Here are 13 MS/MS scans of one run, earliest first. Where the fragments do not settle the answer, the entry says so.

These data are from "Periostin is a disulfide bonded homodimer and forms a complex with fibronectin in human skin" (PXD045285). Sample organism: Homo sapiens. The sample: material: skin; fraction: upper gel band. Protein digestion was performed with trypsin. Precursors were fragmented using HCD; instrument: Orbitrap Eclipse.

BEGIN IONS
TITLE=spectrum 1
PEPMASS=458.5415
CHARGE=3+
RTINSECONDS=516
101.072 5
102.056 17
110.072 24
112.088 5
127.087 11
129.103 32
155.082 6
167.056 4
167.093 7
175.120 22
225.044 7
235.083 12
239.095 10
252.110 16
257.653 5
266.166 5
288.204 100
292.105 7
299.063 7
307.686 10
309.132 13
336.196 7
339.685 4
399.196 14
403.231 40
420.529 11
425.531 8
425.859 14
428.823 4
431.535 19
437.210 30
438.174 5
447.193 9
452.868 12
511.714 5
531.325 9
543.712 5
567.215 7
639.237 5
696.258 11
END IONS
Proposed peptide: NH(cam)EEEM(ox)KDLR
Match confidence: 0.45
Lower-ranked matches: (cam)-NHEEEM(ox)KDLR [0.20]; NHE(cam)EEM(ox)KDLR [0.05]; anything else [0.30]
The doubt is over which residue is modified.
Ion assignments (top candidate):
- E immonium, 102.056
- H immonium, 110.072
- R-NH3 immonium, 112.088
- y1, 175.120
- y4-NH3++, 257.653
- y4++, 266.166
- y2, 288.204
- b2-NH3, 292.105
- y5-CH4SO++, 307.686
- b2, 309.132
- y5++, 339.685
- y3, 403.231
- y9+++, 420.529
- precursor-CH4SO+++, 437.210
- b3, 438.174
- precursor-NH3+++, 452.868
- y4, 531.325
- b8++, 543.712
- b4, 567.215
- b5, 696.258

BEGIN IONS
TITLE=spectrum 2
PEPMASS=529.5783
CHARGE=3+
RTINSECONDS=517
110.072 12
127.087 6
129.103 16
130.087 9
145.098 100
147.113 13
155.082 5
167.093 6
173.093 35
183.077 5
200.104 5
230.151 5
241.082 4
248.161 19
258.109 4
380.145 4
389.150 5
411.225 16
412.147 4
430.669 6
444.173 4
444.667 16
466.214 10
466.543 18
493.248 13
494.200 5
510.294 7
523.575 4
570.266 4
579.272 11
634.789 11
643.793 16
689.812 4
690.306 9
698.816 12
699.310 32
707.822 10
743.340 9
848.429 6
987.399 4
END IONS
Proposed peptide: TAQEGDHGSH(cam)VYTK
Match confidence: 0.70
Lower-ranked matches: anything else [0.30]
Ion assignments:
- H immonium, 110.072
- y1-H2O, 129.103
- y1-NH3, 130.087
- a2, 145.098
- y1, 147.113
- b2-H2O, 155.082
- b2, 173.093
- internal AQ, 200.104
- y2-H2O, 230.151
- y2, 248.161
- internal QE, 258.109
- y3, 411.225
- y8++, 493.248
- y4, 510.294
- precursor-H2O+++, 523.575
- y10-H2O++, 570.266
- y10++, 579.272
- y11-H2O++, 634.789
- y11++, 643.793
- y12-H2O++, 698.816
- y12-NH3++, 699.310
- y12++, 707.822
- y13++, 743.340
- y7, 848.429

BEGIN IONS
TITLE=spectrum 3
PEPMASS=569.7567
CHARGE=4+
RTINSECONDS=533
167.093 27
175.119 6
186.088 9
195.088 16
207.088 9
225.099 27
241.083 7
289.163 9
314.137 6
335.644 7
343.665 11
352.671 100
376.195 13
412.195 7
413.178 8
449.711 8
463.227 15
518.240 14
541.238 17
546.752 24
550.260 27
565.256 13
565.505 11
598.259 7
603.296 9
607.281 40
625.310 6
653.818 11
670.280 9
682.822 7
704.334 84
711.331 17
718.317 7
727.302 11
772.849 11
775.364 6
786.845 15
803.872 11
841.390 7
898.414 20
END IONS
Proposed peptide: HSTSQEGQDTIH(cam)GHPGSSSGGR
Match confidence: 0.70
Lower-ranked matches: anything else [0.30]
Ion assignments:
- internal GH-CO, 167.093
- y1, 175.119
- internal GQ, 186.088
- internal GH, 195.088
- b2-H2O, 207.088
- b2, 225.099
- y3, 289.163
- b6++, 335.644
- y8-H2O++, 343.665
- y8++, 352.671
- y4, 376.195
- y9-H2O++, 412.195
- b4, 413.178
- y10++, 449.711
- y5, 463.227
- b5, 541.238
- y11++, 546.752
- y6, 550.260
- precursor-H2O++++, 565.256
- precursor-NH3++++, 565.505
- y12++, 603.296
- y7, 607.281
- y13++, 653.818
- b6, 670.280
- y8, 704.334
- y14++, 711.331
- b13++, 718.317
- b7, 727.302
- y15++, 775.364
- b14++, 786.845
- y16++, 803.872
- y9, 841.390
- y10, 898.414

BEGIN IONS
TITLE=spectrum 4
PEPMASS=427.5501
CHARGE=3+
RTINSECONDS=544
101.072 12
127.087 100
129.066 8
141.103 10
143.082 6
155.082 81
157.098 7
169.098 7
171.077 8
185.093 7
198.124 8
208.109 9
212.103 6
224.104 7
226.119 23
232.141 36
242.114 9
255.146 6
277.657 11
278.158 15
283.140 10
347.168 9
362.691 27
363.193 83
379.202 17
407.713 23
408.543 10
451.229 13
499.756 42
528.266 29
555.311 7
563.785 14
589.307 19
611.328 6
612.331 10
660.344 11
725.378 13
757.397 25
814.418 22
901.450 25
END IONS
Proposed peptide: GPAGPSGPAGK(cam)DGR
Match confidence: 0.75
Lower-ranked matches: anything else [0.25]
Ion assignments:
- internal AG-CO, 101.072
- a2, 127.087
- internal AG, 129.066
- internal PA-CO, 141.103
- b2, 155.082
- internal PS-CO, 157.098
- internal PA, 169.098
- internal PS, 185.093
- a3, 198.124
- b3-H2O, 208.109
- internal GPS-H2O, 224.104
- b3, 226.119
- y2, 232.141
- internal GPS, 242.114
- a4, 255.146
- b4, 283.140
- y3, 347.168
- y7++, 379.202
- y8++, 407.713
- y13+++, 408.543
- y9++, 451.229
- y10++, 499.756
- y11++, 528.266
- y12++, 563.785
- y5, 589.307
- y6, 660.344
- y7, 757.397
- y8, 814.418
- y9, 901.450

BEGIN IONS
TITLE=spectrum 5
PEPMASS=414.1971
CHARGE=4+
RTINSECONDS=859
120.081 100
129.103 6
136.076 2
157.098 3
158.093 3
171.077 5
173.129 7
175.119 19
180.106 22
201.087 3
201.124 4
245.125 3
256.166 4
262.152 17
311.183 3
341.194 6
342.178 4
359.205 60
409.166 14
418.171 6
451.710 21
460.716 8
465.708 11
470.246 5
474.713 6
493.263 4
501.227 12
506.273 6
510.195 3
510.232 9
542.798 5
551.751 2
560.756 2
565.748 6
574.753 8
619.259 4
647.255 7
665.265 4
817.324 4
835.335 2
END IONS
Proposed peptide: ESSSHHP(ox)GIAEFPSR
Match confidence: 0.75
Lower-ranked matches: anything else [0.25]
Ion assignments:
- F immonium, 120.081
- y1-NH3, 158.093
- internal P(ox)G, 171.077
- y1, 175.119
- y3++, 180.106
- internal AE, 201.087
- y2-NH3, 245.125
- y2, 262.152
- y3-H2O, 341.194
- y3-NH3, 342.178
- y3, 359.205
- b8-H2O++, 409.166
- b8++, 418.171
- b9-H2O++, 465.708
- b9++, 474.713
- b10-H2O++, 501.227
- y4, 506.273
- b5-H2O, 510.195
- b10++, 510.232
- b11-H2O++, 565.748
- b11++, 574.753
- b6-H2O, 647.255
- b6, 665.265
- b8-H2O, 817.324
- b8, 835.335

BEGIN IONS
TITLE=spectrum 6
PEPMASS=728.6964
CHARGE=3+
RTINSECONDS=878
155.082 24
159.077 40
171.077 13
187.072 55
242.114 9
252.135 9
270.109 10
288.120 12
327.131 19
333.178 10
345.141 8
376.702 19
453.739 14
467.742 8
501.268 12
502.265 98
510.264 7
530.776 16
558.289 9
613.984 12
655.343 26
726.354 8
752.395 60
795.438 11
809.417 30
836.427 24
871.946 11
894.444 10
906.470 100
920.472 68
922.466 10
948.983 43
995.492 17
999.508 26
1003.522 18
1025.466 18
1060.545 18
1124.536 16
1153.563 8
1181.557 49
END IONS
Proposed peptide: GETGPAGRP(ox)GEVGPPGPPGPAGEK
Match confidence: 0.70
Lower-ranked matches: anything else [0.30]
Ion assignments:
- internal GP, 155.082
- a2, 159.077
- internal P(ox)G, 171.077
- b2, 187.072
- internal GPP, 252.135
- b3-H2O, 270.109
- b3, 288.120
- b4-H2O, 327.131
- y3, 333.178
- b4, 345.141
- y8++, 376.702
- y10++, 453.739
- y5, 501.268
- y11++, 502.265
- y12++, 530.776
- y6, 558.289
- y7, 655.343
- b8, 726.354
- y8, 752.395
- y9, 809.417
- y18++, 836.427
- y19++, 871.946
- y10, 906.470
- y20++, 920.472
- y21++, 948.983
- y22++, 999.508
- y11, 1003.522
- b11, 1025.466
- y12, 1060.545
- b12, 1124.536
- a13, 1153.563
- b13, 1181.557

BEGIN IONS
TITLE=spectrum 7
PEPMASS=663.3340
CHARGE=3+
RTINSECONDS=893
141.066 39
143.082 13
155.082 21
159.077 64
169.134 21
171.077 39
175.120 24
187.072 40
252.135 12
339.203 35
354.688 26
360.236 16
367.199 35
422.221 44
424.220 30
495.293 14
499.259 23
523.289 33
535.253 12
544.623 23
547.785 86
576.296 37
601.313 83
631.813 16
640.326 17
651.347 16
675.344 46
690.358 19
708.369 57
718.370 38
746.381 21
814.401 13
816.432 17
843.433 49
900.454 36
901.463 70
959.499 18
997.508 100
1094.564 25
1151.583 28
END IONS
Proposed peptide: GEP(ox)GPVGVQGPPGPAGEEGKR
Match confidence: 0.70
Lower-ranked matches: anything else [0.30]
Ion assignments:
- internal P(ox)G-CO, 143.082
- internal GP, 155.082
- a2, 159.077
- internal P(ox)G, 171.077
- y1, 175.120
- b2, 187.072
- internal GPP, 252.135
- y3, 360.236
- internal P(ox)GPV, 367.199
- y8++, 422.221
- internal P(ox)GPVG, 424.220
- y10++, 499.259
- internal P(ox)GPVGV, 523.289
- b6-H2O, 535.253
- y11++, 547.785
- y12++, 576.296
- y19+++, 601.313
- y13-NH3++, 631.813
- y13++, 640.326
- y6, 675.344
- y15++, 718.370
- y7, 746.381
- y17++, 816.432
- y8, 843.433
- y9, 900.454
- y19++, 901.463
- y10, 997.508
- y11, 1094.564
- y12, 1151.583

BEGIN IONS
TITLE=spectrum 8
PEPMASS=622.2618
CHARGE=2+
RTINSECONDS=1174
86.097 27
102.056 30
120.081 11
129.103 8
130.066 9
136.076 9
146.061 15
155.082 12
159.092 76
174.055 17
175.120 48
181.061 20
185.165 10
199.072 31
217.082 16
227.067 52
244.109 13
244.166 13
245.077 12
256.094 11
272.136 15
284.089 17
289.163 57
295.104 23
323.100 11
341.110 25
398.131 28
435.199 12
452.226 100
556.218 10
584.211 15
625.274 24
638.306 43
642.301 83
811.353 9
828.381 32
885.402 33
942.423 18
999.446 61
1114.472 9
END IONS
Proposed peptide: EDGGGWW(kyn)YNR
Match confidence: 0.85
Lower-ranked matches: anything else [0.15]
Ion assignments:
- a1, 102.056
- Y immonium, 136.076
- W immonium, 159.092
- y1, 175.120
- a2, 217.082
- b2-H2O, 227.067
- internal GW, 244.109
- b2, 245.077
- y2-NH3, 272.136
- b3-H2O, 284.089
- y2, 289.163
- b4-H2O, 341.110
- b5-H2O, 398.131
- y3-NH3, 435.199
- y3, 452.226
- b6-H2O, 584.211
- y4-NH3, 625.274
- y4, 642.301
- y5-NH3, 811.353
- y5, 828.381
- y6, 885.402
- y7, 942.423
- y8, 999.446
- y9, 1114.472

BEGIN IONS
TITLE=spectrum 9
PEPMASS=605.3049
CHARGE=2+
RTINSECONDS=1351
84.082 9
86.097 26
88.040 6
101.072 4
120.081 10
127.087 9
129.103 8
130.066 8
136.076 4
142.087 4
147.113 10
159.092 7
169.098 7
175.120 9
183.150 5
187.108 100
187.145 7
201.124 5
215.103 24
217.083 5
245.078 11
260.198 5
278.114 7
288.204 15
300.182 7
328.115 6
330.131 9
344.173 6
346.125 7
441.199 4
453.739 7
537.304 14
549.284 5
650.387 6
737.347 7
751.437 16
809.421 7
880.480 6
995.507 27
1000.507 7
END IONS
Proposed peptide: DVDETISW(kyn)IK
Match confidence: 0.90
Ion assignments:
- K-NH3 immonium, 84.082
- L/I immonium, 86.097
- a1, 88.040
- y1-H2O, 129.103
- y1, 147.113
- W immonium, 159.092
- a2, 187.108
- internal IS, 201.124
- b2, 215.103
- internal DE-CO, 217.083
- internal DE, 245.078
- y2, 260.198
- internal SW(kyn), 278.114
- internal DET-H2O, 328.115
- b3, 330.131
- internal DET, 346.125
- y4, 537.304
- y5, 650.387
- y6, 751.437
- y7, 880.480
- y8, 995.507

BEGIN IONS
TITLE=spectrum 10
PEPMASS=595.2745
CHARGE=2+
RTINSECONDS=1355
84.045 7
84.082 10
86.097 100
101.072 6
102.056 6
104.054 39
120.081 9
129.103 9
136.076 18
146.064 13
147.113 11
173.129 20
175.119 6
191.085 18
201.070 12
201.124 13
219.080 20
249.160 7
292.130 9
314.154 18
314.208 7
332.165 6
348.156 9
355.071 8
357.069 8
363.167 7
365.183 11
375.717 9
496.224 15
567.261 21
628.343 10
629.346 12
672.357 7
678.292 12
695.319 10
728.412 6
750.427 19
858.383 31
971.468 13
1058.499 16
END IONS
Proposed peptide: MSIYQAMW(diox)K
Match confidence: 0.90
Ion assignments:
- Q-NH3 immonium, 84.045
- K-NH3 immonium, 84.082
- L/I immonium, 86.097
- Q immonium, 101.072
- M immonium, 104.054
- y1-H2O, 129.103
- Y immonium, 136.076
- y1, 147.113
- internal SI-CO, 173.129
- a2, 191.085
- b2-H2O, 201.070
- internal SI, 201.124
- b2, 219.080
- internal YQ, 292.130
- b3-H2O, 314.154
- b3, 332.165
- internal YQA, 363.167
- y2, 365.183
- y3, 496.224
- y4, 567.261
- y5-NH3, 678.292
- y5, 695.319
- y6, 858.383
- y7, 971.468
- y8, 1058.499

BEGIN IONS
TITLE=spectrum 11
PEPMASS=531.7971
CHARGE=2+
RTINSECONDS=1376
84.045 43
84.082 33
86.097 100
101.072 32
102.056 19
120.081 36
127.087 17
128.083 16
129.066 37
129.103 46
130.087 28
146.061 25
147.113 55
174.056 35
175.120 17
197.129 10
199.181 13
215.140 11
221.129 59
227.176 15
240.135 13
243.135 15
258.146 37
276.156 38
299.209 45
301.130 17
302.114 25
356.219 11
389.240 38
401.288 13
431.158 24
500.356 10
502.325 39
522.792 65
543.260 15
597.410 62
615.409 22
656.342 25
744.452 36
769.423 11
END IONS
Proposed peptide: QW(kyn)ELLLEK
Match confidence: 0.90
Ion assignments:
- E-H2O immonium, 84.045
- K-NH3 immonium, 84.082
- L/I immonium, 86.097
- a1, 101.072
- E immonium, 102.056
- y1-H2O, 129.103
- y1-NH3, 130.087
- y1, 147.113
- internal LL-CO, 199.181
- internal EL-CO, 215.140
- internal LL, 227.176
- internal EL, 243.135
- y2-H2O, 258.146
- y2, 276.156
- b2-H2O, 301.130
- b2-NH3, 302.114
- internal ELL, 356.219
- y3, 389.240
- b3-NH3, 431.158
- y4, 502.325
- precursor-H2O++, 522.792
- b4-H2O, 543.260
- y5, 615.409
- b5-H2O, 656.342
- y6, 744.452
- b6-H2O, 769.423

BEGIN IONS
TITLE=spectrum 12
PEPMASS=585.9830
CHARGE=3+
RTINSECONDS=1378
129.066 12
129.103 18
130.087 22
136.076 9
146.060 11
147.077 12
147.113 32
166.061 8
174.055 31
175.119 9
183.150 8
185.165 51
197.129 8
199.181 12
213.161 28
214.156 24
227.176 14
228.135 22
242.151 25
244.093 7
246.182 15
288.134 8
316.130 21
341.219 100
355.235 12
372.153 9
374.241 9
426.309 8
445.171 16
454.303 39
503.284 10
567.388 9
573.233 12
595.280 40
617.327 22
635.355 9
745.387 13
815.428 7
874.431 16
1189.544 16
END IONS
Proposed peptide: IVQILPW(diox)EQNEQVK
Match confidence: 0.90
Ion assignments:
- y1-H2O, 129.103
- y1-NH3, 130.087
- y1, 147.113
- a2, 185.165
- internal IL-CO, 199.181
- b2, 213.161
- internal QI-CO, 214.156
- internal IL, 227.176
- internal VQ, 228.135
- internal QI, 242.151
- internal NE, 244.093
- y2, 246.182
- internal PW(diox)-CO, 288.134
- internal PW(diox), 316.130
- b3, 341.219
- internal QIL, 355.235
- internal EQN, 372.153
- y3, 374.241
- a4, 426.309
- internal PW(diox)E, 445.171
- b4, 454.303
- y4, 503.284
- b5, 567.388
- internal PW(diox)EQ, 573.233
- y9++, 595.280
- y5, 617.327
- y6, 745.387
- y7, 874.431
- y9, 1189.544

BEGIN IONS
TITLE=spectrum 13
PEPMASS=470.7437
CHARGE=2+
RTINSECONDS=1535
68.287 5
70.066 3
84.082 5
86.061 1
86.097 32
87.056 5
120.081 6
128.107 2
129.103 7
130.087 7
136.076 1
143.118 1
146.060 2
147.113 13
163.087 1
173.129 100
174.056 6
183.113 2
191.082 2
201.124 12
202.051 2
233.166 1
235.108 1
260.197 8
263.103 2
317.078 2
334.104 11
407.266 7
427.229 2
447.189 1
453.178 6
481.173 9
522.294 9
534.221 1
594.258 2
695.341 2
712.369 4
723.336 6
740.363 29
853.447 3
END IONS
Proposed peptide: SLW(diox)DFLK
Match confidence: 0.90
Ion assignments:
- K-NH3 immonium, 84.082
- L/I immonium, 86.097
- F immonium, 120.081
- y1-H2O, 129.103
- y1-NH3, 130.087
- y1, 147.113
- a2, 173.129
- b2-H2O, 183.113
- b2, 201.124
- internal DF-CO, 235.108
- y2, 260.197
- internal DF, 263.103
- internal W(diox)D, 334.104
- y3, 407.266
- y6++, 427.229
- internal LW(diox)D, 447.189
- internal W(diox)DF, 481.173
- y4, 522.294
- b4, 534.221
- internal LW(diox)DF, 594.258
- y5-NH3, 723.336
- y5, 740.363
- y6, 853.447